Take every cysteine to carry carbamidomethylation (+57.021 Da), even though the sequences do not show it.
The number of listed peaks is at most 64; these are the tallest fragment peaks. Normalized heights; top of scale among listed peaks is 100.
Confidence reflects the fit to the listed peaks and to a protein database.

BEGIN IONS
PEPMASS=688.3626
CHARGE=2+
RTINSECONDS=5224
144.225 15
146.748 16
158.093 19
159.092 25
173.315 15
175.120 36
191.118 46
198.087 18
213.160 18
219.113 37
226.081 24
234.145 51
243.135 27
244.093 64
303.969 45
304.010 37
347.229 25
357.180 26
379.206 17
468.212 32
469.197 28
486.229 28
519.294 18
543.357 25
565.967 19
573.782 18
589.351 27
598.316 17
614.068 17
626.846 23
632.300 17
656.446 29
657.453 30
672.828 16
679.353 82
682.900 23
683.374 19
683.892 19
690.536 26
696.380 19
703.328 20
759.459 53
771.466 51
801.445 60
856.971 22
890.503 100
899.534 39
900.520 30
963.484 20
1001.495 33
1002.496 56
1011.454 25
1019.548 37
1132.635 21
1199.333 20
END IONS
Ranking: {"QDLEMGLELISK": 0.99}
Modified residues: none
Elemental formula: C59H102N14O21S
Intensity explained: 36%
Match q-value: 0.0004
Peaks accounted for: 226.081 [b2-H2O], 234.145 [y2], 244.093 [b2], 347.229 [y3], 357.180 [b3], 468.212 [b4-H2O], 469.197 [b4-NH3], 486.229 [b4], 589.351 [y5], 679.353 [prec-H2O²⁺], 759.459 [y7], 890.503 [y8], 1019.548 [y9], 1132.635 [y10]

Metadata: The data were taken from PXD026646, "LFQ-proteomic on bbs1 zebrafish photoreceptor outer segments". Sample species: Danio rerio. Sample details: material: photoreceptor outer segments (retina); genotype: bbs1 knockout; time: adult, 5 months; extract: sucrose gradient enriched outer segments. Peptides were generated by digestion with trypsin. How were the spectra acquired? On Q Exactive HF, using HCD.